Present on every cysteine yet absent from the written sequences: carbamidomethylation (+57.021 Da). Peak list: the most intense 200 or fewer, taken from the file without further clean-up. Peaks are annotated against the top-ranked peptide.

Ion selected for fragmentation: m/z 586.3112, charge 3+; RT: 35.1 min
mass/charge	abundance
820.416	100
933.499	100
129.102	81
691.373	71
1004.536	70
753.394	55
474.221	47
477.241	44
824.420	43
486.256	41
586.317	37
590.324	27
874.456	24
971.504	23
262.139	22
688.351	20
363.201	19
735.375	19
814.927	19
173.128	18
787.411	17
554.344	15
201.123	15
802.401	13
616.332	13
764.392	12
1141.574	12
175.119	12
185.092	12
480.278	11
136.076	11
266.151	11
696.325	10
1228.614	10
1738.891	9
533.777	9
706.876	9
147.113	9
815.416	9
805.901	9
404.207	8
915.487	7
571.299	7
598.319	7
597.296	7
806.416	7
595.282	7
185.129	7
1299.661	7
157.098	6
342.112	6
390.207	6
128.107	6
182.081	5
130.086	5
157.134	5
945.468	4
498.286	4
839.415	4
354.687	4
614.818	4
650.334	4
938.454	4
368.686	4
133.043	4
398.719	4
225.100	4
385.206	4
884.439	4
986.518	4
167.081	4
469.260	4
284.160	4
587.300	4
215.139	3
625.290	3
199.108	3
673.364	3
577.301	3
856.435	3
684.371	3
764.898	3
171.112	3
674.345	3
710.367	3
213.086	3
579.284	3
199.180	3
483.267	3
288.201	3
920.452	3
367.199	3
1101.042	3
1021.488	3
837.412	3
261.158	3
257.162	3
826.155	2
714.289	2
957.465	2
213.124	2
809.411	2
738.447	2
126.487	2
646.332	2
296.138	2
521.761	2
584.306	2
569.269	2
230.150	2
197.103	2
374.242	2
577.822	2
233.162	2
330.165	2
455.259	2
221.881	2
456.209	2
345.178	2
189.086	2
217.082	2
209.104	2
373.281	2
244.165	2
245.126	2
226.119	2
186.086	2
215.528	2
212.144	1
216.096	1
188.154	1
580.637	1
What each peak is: 175.119 y1, 390.207 y3, 477.241 y4, 590.324 y5, 691.373 y6, 820.416 y7, 933.499 y8, 1004.536 y9, 571.299 y10²⁺, 1228.614 y11, 614.818 y11²⁺, 1299.661 y12, 650.334 y12²⁺, 706.876 y13²⁺, 764.392 y14²⁺, 814.927 y15²⁺, 230.150 b2, 345.178 b3, 616.332 b6, 753.394 b7, 824.420 b8, 469.260 b9²⁺, 533.777 b10²⁺, 584.306 b11²⁺, 684.371 b13²⁺, 245.126 y2-NH3, 673.364 y6-H2O, 674.345 y6-NH3, 802.401 y7-H2O, 915.487 y8-H2O, 986.518 y9-H2O, 805.901 y15-H2O²⁺, 213.124 b2-NH3, 598.319 b6-H2O, 735.375 b7-H2O, 368.686 b7-NH3²⁺, 806.416 b8-H2O, 404.207 b8-NH3²⁺, 580.637 p-NH3³⁺, 157.134 IA-CO internal, 185.129 IA internal, 189.086 TD-CO internal, 197.103 SH-CO internal, 209.104 HA internal, 215.139 TL internal, 216.096 SQ internal, 217.082 TD internal, 225.100 SH internal, 296.138 ASH internal, 330.165 TDI internal, 764.898 y14²⁺ 13C
Putative peptide: KTDIASHALETLSQSR
Chance of being right: 0.99
Mods: none | Elemental formula: C73H125N23O27 | Precursor mass error: +0.1 ppm | Intensity explained: 54% | Bonds covered: 14 of 15 | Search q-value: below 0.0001 | Taxon: Sordaria macrospora
Likely interfering peptide: VTPSVTIPDDK, 2+, precursor 586.31. Ions: 147.113 y1, 201.123 b2, 262.139 y2, 385.206 b4, 474.221 y4, 587.300 y5, 688.351 y6, 874.456 y8, 971.504 y9

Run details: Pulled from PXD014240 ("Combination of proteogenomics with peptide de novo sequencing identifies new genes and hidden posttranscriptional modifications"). Sampled organism(s): Sordaria macrospora. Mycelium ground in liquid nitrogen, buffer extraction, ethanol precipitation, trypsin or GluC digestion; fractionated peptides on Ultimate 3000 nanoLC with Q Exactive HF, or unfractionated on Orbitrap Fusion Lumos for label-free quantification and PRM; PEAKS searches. Experimental condition: strain: R19027 (wild type); genotype: wild type; genome: PRJNA391581; material: mycelium; time: 7 days; medium: BMM liquid medium; method: trypsin digestion, pH 8. The enzyme used for digestion was trypsin.